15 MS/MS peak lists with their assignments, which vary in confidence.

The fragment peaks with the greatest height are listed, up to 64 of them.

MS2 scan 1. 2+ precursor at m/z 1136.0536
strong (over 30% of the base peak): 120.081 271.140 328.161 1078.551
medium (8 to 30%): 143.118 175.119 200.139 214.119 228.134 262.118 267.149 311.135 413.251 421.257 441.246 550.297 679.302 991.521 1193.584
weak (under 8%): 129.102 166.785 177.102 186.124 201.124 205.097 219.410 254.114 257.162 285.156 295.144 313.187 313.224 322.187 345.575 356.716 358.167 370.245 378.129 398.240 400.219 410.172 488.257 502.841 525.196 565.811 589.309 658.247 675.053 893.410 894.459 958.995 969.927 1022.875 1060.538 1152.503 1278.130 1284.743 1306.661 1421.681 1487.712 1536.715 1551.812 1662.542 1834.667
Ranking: {"[Carbamyl]-GIGGIFFDDLDSPSKEEVFR": "very high"}
Chemical formula: C102H151N25O34
Monoisotopic mass: 2270.0855 Da
Explained intensity: 74%
Protein: Oxygen-dependent coproporphyrinogen-III oxidase, mitochondrial (CPOX, P36551)
Observed mass: 2270.093 Da
Matched peaks: 120.081 [imm. F]; 175.119 [y1]; 186.124 [a2]; 214.119 [b2]; 228.134 [internal-IGG]; 267.149 [internal-FF-CO]; 271.140 [b3]; 295.144 [internal-FF]; 313.187 [internal-PSK]; 322.187 [y2]; 328.161 [b4]; 378.129 [internal-FDD]; 400.219 [internal-SPSK]; 410.172 [internal-FFD]; 413.251 [a5]; 421.257 [y3]; 441.246 [b5]; 525.196 [internal-FFDD]; 550.297 [y4]; 894.459 [y7]; 991.521 [y8]; 1060.538 [y9-H2O]; 1078.551 [y9]; 1193.584 [y10]; 1306.661 [y11]; 1421.681 [y12]; 1536.715 [y13]

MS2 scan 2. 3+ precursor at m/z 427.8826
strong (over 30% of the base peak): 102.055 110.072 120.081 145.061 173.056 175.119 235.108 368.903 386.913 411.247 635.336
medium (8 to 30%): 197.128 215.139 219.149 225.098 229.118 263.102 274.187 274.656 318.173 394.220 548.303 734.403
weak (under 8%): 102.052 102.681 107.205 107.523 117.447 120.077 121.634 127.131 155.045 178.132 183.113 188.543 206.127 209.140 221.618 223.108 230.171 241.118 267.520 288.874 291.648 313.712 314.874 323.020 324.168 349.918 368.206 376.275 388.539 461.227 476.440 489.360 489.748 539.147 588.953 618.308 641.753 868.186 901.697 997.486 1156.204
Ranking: {"[Carbamyl]-ELDFVSHHVR": "very high"}
Chemical formula: C56H84N18O17
Monoisotopic mass: 1280.6262 Da
Explained intensity: 69%
Protein: Nucleobindin-1 (NUCB1, Q02818)
Observed mass: 1280.626 Da
Matched peaks: 102.055 [imm. E]; 110.072 [imm. H]; 120.081 [imm. F]; 145.061 [a1]; 173.056 [b1]; 175.119 [y1]; 206.127 [y3^2]; 225.098 [internal-SH]; 229.118 [internal-LD]; 235.108 [internal-DF-CO]; 263.102 [internal-DF]; 274.187 [y2]; 274.656 [y4^2]; 318.173 [y5^2]; 324.168 [internal-VSH]; 394.220 [y3-NH3]; 411.247 [y3]; 461.227 [internal-VSHH]; 489.748 [y8-H2O^2]; 548.303 [y4]; 618.308 [y5-NH3]; 635.336 [y5]; 734.403 [y6]

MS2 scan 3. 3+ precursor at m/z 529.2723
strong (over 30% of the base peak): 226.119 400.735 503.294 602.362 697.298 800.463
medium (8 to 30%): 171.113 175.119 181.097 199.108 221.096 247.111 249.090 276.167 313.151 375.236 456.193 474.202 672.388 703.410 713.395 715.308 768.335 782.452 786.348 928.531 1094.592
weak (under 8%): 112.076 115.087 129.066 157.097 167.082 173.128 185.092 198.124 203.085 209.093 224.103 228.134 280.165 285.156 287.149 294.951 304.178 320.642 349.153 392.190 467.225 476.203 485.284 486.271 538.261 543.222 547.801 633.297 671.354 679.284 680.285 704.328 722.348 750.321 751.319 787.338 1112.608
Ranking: {"M[Oxidation]TPQPSGAPTVQVTR": "very high"}
Chemical formula: C66H112N20O23S
Monoisotopic mass: 1584.7930 Da
Explained intensity: 81%
Protein: Neurogenin-3 (NEUROG3, Q9Y4Z2)
Observed mass: 1584.795 Da
Matched peaks: 129.066 [internal-GA]; 171.113 [internal-TP-CO]; 175.119 [y1]; 181.097 [internal-TP-H2O]; 185.092 [b2-CH4SO]; 198.124 [internal-PQ-CO]; 199.108 [internal-TP]; 221.096 [a2]; 226.119 [internal-PQ]; 228.134 [internal-VQ]; 249.090 [b2]; 276.167 [y2]; 313.151 [internal-QPS]; 375.236 [y3]; 400.735 [y7^2]; 456.193 [b4-H2O]; 467.225 [internal-PQPSG]; 474.202 [b4]; 485.284 [y4-H2O]; 486.271 [y4-NH3]; 503.294 [y4]; 538.261 [internal-PQPSGA]; 547.801 [y11-H2O^2]; 602.362 [y5]; 697.298 [b7-H2O]; 703.410 [y6]; 715.308 [b7]; 722.348 [b8-CH4SO]; 768.335 [b8-H2O]; 782.452 [y7-H2O]; 786.348 [b8]; 800.463 [y7]; 1094.592 [y11-H2O]; 1112.608 [y11]

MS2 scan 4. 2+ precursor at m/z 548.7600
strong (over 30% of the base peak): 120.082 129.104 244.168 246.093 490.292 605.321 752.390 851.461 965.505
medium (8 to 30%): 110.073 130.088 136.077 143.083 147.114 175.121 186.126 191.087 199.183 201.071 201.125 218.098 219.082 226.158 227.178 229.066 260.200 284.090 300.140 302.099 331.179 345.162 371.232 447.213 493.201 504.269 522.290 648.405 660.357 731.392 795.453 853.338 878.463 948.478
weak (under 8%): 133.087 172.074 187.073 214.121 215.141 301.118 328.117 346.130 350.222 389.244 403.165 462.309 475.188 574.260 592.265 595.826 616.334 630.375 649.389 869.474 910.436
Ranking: {"MNVFN[Deamidated]TDVR": "low"}
Observed mass: 1095.505 Da
Matched peaks: 120.082 [imm. F]; 175.121 [y1]; 218.098 [a2]; 229.066 [b2-NH3]; 246.093 [b2]; 345.162 [b3]

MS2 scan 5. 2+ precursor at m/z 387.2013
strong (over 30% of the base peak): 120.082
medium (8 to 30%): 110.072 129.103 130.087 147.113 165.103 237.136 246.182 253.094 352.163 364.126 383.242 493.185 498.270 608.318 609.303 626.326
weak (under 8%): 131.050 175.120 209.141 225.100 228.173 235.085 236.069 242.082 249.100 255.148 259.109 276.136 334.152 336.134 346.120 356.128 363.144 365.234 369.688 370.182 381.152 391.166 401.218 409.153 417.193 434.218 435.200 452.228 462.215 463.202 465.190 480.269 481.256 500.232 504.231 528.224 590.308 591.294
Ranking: {"FQDHVK": "very high"}
Chemical formula: C35H52N10O10
Monoisotopic mass: 772.3868 Da
Explained intensity: 70%
Protein: TNF receptor-associated factor 2 (TRAF2, Q12933)
Observed mass: 772.388 Da
Matched peaks: 110.072 [imm. H]; 120.082 [imm. F]; 129.103 [y1-H2O]; 130.087 [y1-NH3]; 147.113 [y1]; 209.141 [internal-HV-CO]; 225.100 [internal-DH-CO]; 228.173 [y2-H2O]; 237.136 [internal-HV]; 246.182 [y2]; 253.094 [internal-DH]; 259.109 [b2-NH3]; 276.136 [b2]; 352.163 [internal-DHV]; 365.234 [y3-H2O]; 381.152 [internal-QDH]; 383.242 [y3]; 391.166 [b3]; 498.270 [y4]; 528.224 [b4]; 608.318 [y5-H2O]; 609.303 [y5-NH3]; 626.326 [y5]

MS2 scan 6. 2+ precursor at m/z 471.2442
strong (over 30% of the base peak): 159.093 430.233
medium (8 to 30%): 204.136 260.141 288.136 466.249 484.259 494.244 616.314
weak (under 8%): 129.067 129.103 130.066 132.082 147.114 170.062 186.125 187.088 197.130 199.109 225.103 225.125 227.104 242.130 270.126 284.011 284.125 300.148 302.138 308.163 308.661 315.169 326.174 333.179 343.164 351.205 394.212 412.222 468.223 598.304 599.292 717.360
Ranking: {"[Gln->pyro-Glu]-QLTWPEGK": "very high"}
Chemical formula: C44H64N10O13
Monoisotopic mass: 940.4654 Da
Explained intensity: 84%
Protein: Dol-P-Man:Man(7)GlcNAc(2)-PP-Dol alpha-1,6-mannosyltransferase (ALG12, Q9BV10)
Observed mass: 940.474 Da
Matched peaks: 129.103 [y1-H2O]; 147.114 [y1]; 159.093 [imm. W]; 186.125 [y2-H2O]; 197.130 [a2]; 199.109 [internal-PE-CO]; 204.136 [y2]; 225.125 [b2]; 227.104 [internal-PE]; 260.141 [internal-TW-CO]; 270.126 [internal-TW-H2O]; 284.125 [internal-PEG]; 288.136 [internal-TW]; 300.148 [y5-NH3^2]; 308.163 [b3-H2O]; 308.661 [y5^2]; 315.169 [y3-H2O]; 326.174 [b3]; 333.179 [y3]; 412.222 [y4-H2O]; 430.233 [y4]; 494.244 [b4-H2O]; 598.304 [y5-H2O]; 599.292 [y5-NH3]; 616.314 [y5]; 717.360 [y6]

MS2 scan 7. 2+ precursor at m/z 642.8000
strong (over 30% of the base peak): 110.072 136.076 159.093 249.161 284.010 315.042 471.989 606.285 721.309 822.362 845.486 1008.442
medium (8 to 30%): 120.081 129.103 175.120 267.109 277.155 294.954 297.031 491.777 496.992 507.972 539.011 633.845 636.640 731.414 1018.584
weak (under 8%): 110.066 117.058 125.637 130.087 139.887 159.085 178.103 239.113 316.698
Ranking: {"LYWTDSETNR": "very high"}
Chemical formula: C56H81N15O20
Monoisotopic mass: 1283.5782 Da
Explained intensity: 50%
Observed mass: 1283.585 Da
Matched peaks: 136.076 [imm. Y]; 159.093 [imm. W]; 175.120 [y1]; 249.161 [a2]; 277.155 [b2]; 606.285 [y5]; 721.309 [y6]; 822.362 [y7]; 1008.442 [y8]

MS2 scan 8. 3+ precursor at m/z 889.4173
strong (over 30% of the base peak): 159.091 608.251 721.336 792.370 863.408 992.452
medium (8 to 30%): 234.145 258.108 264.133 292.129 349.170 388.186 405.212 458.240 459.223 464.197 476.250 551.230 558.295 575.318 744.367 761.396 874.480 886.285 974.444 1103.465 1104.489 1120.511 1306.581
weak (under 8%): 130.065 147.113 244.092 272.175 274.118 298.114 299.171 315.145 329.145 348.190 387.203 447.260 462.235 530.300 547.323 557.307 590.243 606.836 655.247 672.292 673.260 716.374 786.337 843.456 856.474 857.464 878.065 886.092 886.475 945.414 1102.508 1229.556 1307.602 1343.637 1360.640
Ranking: {"QYLAVWIEDQNWQEAALGSDDSK": "very high"}
Chemical formula: C118H172N30O41
Monoisotopic mass: 2665.2296 Da
Explained intensity: 84%
Protein: Signal transducer and activator of transcription 2 (STAT2, P52630)
Observed mass: 2665.230 Da
Matched peaks: 147.113 [y1]; 159.091 [imm. W]; 234.145 [y2]; 244.092 [internal-DQ]; 258.108 [internal-QE]; 264.133 [a2]; 274.118 [b2-H2O]; 292.129 [b2]; 315.145 [internal-WQ]; 329.145 [internal-QEA]; 348.190 [internal-YLA]; 349.170 [y3]; 387.203 [b3-H2O]; 388.186 [b3-NH3]; 405.212 [b3]; 447.260 [internal-YLAV]; 458.240 [b4-H2O]; 459.223 [b4-NH3]; 464.197 [y4]; 476.250 [b4]; 547.323 [a5]; 551.230 [y5]; 557.307 [b5-H2O]; 558.295 [b5-NH3]; 575.318 [b5]; 590.243 [y6-H2O]; 608.251 [y6]; 721.336 [y7]; 744.367 [b6-NH3]; 761.396 [b6]; 792.370 [y8]; 856.474 [b7-H2O]; 863.408 [y9]; 874.480 [b7]; 974.444 [y10-H2O]; 992.452 [y10]; 1102.508 [y11-H2O]; 1120.511 [y11]; 1306.581 [y12]; 1360.640 [b11]

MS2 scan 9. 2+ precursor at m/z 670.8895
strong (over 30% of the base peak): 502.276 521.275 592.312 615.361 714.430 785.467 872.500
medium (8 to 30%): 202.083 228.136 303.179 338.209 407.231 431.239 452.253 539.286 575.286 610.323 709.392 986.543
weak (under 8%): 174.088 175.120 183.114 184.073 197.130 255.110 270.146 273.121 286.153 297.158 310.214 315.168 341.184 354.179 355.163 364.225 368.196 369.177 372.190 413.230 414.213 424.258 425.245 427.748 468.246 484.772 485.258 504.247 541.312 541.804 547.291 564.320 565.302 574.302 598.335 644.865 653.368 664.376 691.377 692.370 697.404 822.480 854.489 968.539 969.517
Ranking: {"QLLNSAVIAQQR": "very high"}
Chemical formula: C57H101N19O18
Monoisotopic mass: 1339.7572 Da
Explained intensity: 79%
Protein: Rho GTPase-activating protein 7 (DLC1, Q96QB1)
Observed mass: 1339.764 Da
Matched peaks: 174.088 [internal-NS-CO]; 175.120 [y1]; 184.073 [internal-NS-H2O]; 202.083 [internal-NS]; 228.136 [internal-LN]; 255.110 [internal-NSA-H2O]; 273.121 [internal-NSA]; 286.153 [y2-NH3]; 297.158 [internal-LNS-H2O]; 303.179 [y2]; 315.168 [internal-LNS]; 338.209 [b3-NH3]; 372.190 [internal-NSAV]; 413.230 [y3-H2O]; 414.213 [y3-NH3]; 427.748 [y8-H2O^2]; 431.239 [y3]; 452.253 [b4-NH3]; 484.772 [y9-H2O^2]; 485.258 [y9-NH3^2]; 502.276 [y4]; 539.286 [b5-NH3]; 541.312 [y10-H2O^2]; 541.804 [y10-NH3^2]; 598.335 [y5-NH3]; 610.323 [b6-NH3]; 615.361 [y5]; 697.404 [y6-NH3]; 709.392 [b7-NH3]; 714.430 [y6]; 785.467 [y7]; 822.480 [b8-NH3]; 854.489 [y8-H2O]; 872.500 [y8]; 968.539 [y9-H2O]; 969.517 [y9-NH3]; 986.543 [y9]

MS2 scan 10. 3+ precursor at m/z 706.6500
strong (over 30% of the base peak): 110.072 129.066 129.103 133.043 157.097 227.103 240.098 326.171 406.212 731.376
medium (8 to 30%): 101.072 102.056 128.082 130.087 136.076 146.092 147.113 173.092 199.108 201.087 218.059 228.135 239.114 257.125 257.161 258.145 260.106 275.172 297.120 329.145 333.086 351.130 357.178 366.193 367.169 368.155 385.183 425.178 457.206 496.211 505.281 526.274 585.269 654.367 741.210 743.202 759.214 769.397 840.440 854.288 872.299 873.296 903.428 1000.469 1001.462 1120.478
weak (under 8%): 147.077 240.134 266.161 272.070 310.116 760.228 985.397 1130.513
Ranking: {"GVAEQQQQQGC[Carbamidomethyl]GDPEVMQK via the M+1 peak": "moderate"}
Observed mass: 2116.928 Da (M+1 peak)
Matched peaks: 101.072 [imm. Q]; 102.056 [imm. E]; 129.103 [a2]; 130.087 [y1-NH3]; 133.043 [imm. C(cam)]; 147.113 [y1]; 157.097 [b2]; 228.135 [b3]; 257.161 [y2-H2O]; 258.145 [y2-NH3]; 275.172 [y2]; 326.171 [internal-PEV]; 329.145 [internal-AEQ]; 333.086 [internal-C[Carbamidomethyl]GD]; 357.178 [b4]; 366.193 [y6^2]; 385.183 [internal-QQQ]; 406.212 [y3]; 457.206 [internal-AEQQ]; 505.281 [y4]; 585.269 [internal-PEVMQ]; 731.376 [y6]; 903.428 [y8]; 1120.478 [y10]

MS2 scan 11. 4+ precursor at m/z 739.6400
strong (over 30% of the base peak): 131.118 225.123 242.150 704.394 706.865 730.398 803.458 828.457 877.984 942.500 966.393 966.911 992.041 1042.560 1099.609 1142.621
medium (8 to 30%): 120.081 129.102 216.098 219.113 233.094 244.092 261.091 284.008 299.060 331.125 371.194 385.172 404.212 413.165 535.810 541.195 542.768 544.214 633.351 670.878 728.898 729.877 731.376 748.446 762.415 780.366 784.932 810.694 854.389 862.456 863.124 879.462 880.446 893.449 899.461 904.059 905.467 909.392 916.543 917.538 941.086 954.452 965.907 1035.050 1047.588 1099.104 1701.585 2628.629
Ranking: {"LQEGNESLTVEVSIDRNPPQLQGFRK via the M+1 peak": "high"}
Chemical formula: C127H208N38O43
Monoisotopic mass: 2953.5257 Da
Explained intensity: 49%
Protein: Signal transducer and activator of transcription 2 (STAT2, P52630)
Observed mass: 2954.531 Da (M+1 peak)
Matched peaks: 120.081 [imm. F]; 129.102 [y1-H2O]; 216.098 [internal-NE-CO]; 225.123 [b2-NH3]; 242.150 [b2]; 244.092 [internal-NE]; 331.125 [internal-NES]; 371.194 [b3]; 535.810 [y9^2]; 670.878 [y11^2]; 748.446 [y6]; 784.932 [y13^2]; 828.457 [y14^2]; 854.389 [b8-NH3]; 877.984 [y15^2]; 942.500 [y16^2]; 954.452 [b9-H2O]; 992.041 [y17^2]; 1042.560 [y18^2]; 1099.104 [y19^2]; 1099.609 [y19^2 iso1]; 1142.621 [y20^2]

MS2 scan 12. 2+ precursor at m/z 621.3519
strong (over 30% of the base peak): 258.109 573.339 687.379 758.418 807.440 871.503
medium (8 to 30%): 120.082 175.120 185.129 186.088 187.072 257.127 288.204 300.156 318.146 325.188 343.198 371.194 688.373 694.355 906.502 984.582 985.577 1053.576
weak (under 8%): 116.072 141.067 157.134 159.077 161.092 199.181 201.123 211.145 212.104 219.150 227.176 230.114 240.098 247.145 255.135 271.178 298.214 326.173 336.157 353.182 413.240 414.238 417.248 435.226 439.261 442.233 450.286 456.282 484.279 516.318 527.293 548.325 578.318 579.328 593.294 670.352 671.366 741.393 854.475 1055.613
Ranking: {"AN[Deamidated]ALLANGVELR": "very high"}
Chemical formula: C53H92N16O18
Monoisotopic mass: 1240.6776 Da
Explained intensity: 73%
Protein: Tumor necrosis factor (TNF, P01375)
Observed mass: 1240.689 Da
Matched peaks: 157.134 [internal-AL-CO]; 159.077 [a2]; 175.120 [y1]; 185.129 [internal-AL]; 186.088 [internal-AN]; 187.072 [b2]; 199.181 [internal-LL-CO]; 227.176 [internal-LL]; 230.114 [a3]; 240.098 [b3-H2O]; 258.109 [b3]; 271.178 [y2-NH3]; 288.204 [y2]; 298.214 [internal-ALL]; 300.156 [internal-N[Deamidated]AL]; 343.198 [a4]; 353.182 [b4-H2O]; 371.194 [b4]; 413.240 [internal-N[Deamidated]ALL]; 417.248 [y3]; 456.282 [a5]; 484.279 [b5]; 516.318 [y4]; 573.339 [y5]; 670.352 [y6-NH3]; 687.379 [y6]; 741.393 [y7-NH3]; 758.418 [y7]; 807.440 [b9-H2O]; 854.475 [y8-NH3]; 871.503 [y8]; 984.582 [y9]; 985.577 [y9 iso1]

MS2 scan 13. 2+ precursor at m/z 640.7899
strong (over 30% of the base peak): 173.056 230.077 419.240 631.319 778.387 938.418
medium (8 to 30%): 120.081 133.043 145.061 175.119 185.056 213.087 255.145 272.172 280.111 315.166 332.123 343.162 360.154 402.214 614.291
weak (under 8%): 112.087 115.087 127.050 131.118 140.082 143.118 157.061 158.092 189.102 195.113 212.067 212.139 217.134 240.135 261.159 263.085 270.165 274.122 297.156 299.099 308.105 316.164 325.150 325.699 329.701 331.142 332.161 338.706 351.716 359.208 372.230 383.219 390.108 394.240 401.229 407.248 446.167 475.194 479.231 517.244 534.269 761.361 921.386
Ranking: {"DGGLC[Carbamidomethyl]FPDFPR": "very high"}
Chemical formula: C57H81N15O17S
Monoisotopic mass: 1279.5656 Da
Explained intensity: 84%
Protein: Hedgehog-interacting protein (HHIP, Q96QV1)
Observed mass: 1279.565 Da
Matched peaks: 112.087 [imm. R-NH3]; 120.081 [imm. F]; 133.043 [imm. C(cam)]; 145.061 [a2]; 158.092 [y1-NH3]; 173.056 [b2]; 175.119 [y1]; 212.067 [b3-H2O]; 213.087 [internal-PD]; 230.077 [b3]; 255.145 [y2-NH3]; 272.172 [y2]; 274.122 [internal-LC[Carbamidomethyl]]; 280.111 [internal-C[Carbamidomethyl]F-CO]; 308.105 [internal-C[Carbamidomethyl]F]; 315.166 [a4]; 316.164 [y5^2]; 325.150 [b4-H2O]; 331.142 [internal-GLC[Carbamidomethyl]]; 343.162 [b4]; 360.154 [internal-FPD]; 401.229 [y3-H2O]; 402.214 [y3-NH3]; 419.240 [y3]; 517.244 [y4-NH3]; 534.269 [y4]; 614.291 [y5-NH3]; 631.319 [y5]; 761.361 [y6-NH3]; 778.387 [y6]; 921.386 [y7-NH3]; 938.418 [y7]

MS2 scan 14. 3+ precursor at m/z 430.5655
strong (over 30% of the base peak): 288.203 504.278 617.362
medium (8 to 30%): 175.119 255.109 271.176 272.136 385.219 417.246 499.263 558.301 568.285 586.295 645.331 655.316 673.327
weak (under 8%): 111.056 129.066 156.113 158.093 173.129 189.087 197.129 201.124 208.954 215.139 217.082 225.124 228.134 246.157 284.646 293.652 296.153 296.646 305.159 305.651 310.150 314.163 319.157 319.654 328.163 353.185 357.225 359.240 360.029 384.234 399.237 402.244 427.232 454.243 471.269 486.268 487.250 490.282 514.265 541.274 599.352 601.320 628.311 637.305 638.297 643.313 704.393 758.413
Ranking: {"DRINSSLSELR": "very high"}
Chemical formula: C52H92N18O20
Monoisotopic mass: 1288.6735 Da
Explained intensity: 80%
Protein: Hairy/enhancer-of-split related with YRPW motif-like protein (HEYL, Q9NQ87)
Observed mass: 1288.675 Da
Matched peaks: 158.093 [y1-NH3]; 173.129 [internal-SL-CO]; 175.119 [y1]; 189.087 [internal-SE-CO]; 201.124 [internal-SL]; 217.082 [internal-SE]; 228.134 [internal-IN]; 255.109 [b2-NH3]; 271.176 [y2-NH3]; 272.136 [b2]; 284.646 [b5-H2O^2]; 288.203 [y2]; 293.652 [b5^2]; 328.163 [b6-H2O^2]; 357.225 [a3]; 384.234 [internal-RIN]; 385.219 [b3]; 399.237 [y3-H2O]; 417.246 [y3]; 471.269 [a4]; 486.268 [y4-H2O]; 487.250 [y4-NH3]; 499.263 [b4]; 504.278 [y4]; 558.301 [a5]; 568.285 [b5-H2O]; 586.295 [b5]; 599.352 [y5-H2O]; 617.362 [y5]; 645.331 [a6]; 655.316 [b6-H2O]; 673.327 [b6]; 704.393 [y6]

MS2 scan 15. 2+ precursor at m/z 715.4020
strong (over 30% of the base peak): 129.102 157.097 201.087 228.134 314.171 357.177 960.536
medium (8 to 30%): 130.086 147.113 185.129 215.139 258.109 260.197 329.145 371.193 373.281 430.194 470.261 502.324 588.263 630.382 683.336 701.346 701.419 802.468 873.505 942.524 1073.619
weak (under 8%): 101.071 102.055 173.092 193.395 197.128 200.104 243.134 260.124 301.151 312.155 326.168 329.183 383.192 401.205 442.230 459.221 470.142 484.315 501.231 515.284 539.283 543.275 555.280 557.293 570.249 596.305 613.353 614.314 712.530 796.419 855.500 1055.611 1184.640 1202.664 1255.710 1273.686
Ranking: {"[Carbamyl]-IAELSATAQEIIK": "very high"}
Chemical formula: C62H108N16O22
Monoisotopic mass: 1428.7824 Da
Explained intensity: 85%
Protein: Apolipoprotein B-100 (APOB, P04114)
Observed mass: 1428.789 Da
Matched peaks: 101.071 [imm. Q]; 102.055 [imm. E]; 129.102 [a1]; 130.086 [y1-NH3]; 147.113 [y1]; 157.097 [b1]; 173.092 [internal-AT]; 200.104 [internal-AQ]; 201.087 [internal-AE]; 215.139 [internal-EL-CO]; 228.134 [b2]; 243.134 [internal-EL]; 258.109 [internal-QE]; 260.124 [internal-SAT]; 260.197 [y2]; 301.151 [internal-TAQ]; 314.171 [internal-AEL]; 329.145 [internal-AQE]; 329.183 [a3]; 357.177 [b3]; 371.193 [internal-QEI]; 373.281 [y3]; 401.205 [internal-AELS]; 430.194 [internal-TAQE]; 442.230 [internal-AQEI]; 470.261 [b4]; 484.315 [y4-H2O]; 502.324 [y4]; 539.283 [b5-H2O]; 557.293 [b5]; 613.353 [y5-NH3]; 630.382 [y5]; 701.419 [y6]; 802.468 [y7]; 855.500 [y8-H2O]; 873.505 [y8]; 942.524 [y9-H2O]; 960.536 [y9]; 1055.611 [y10-H2O]; 1073.619 [y10]; 1202.664 [y11]

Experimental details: Sample species: Homo sapiens. Digestion protease: trypsin. Peptides were fragmented with HCD.